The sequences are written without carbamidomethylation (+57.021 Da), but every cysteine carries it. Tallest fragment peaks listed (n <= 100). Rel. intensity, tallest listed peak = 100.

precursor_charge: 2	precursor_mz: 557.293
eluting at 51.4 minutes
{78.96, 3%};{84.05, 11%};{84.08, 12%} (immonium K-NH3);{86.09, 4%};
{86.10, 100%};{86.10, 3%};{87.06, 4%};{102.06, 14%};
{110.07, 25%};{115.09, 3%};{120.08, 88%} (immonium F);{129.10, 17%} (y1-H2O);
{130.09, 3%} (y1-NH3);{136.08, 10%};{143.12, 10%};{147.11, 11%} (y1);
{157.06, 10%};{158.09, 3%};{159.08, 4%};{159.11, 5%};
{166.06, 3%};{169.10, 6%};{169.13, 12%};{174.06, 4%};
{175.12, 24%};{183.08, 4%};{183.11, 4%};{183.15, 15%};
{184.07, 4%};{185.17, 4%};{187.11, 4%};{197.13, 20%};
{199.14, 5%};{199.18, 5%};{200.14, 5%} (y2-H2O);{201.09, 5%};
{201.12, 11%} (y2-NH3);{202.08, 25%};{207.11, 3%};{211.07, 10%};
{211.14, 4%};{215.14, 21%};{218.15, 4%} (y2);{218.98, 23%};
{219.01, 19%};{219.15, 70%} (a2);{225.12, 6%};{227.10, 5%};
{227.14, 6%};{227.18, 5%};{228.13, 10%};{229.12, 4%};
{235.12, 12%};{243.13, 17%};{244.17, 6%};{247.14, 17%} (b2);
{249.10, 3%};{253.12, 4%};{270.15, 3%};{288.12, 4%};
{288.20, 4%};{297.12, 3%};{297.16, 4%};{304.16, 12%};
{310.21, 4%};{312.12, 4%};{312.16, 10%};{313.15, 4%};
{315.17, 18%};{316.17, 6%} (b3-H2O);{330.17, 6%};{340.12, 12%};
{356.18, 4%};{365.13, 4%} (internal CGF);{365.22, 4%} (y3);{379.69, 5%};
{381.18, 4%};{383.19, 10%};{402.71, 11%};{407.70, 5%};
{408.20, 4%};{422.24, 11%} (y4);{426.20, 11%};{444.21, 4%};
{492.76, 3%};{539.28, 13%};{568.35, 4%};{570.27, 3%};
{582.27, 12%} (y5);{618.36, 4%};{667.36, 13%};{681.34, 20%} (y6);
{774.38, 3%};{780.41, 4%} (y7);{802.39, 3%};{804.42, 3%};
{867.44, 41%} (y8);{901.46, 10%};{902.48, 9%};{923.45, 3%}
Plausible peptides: {"FVSVVCGFAK": 0.99}
Modified residues: only the fixed ones | Elemental formula: C52H80N12O13S | Calculated monoisotopic mass: 1112.5689 Da | Share of listed intensity explained: 32% | Bonds covered: 8 of 9 | Organism: Drosophila melanogaster | Measured neutral mass: 1112.571 Da

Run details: Material from Drosophila melanogaster was analysed. Sample conditions: material: flight muscle. The enzyme used for digestion was trypsin. The measurements used Q Exactive HF as the mass spectrometer and HCD for fragmentation.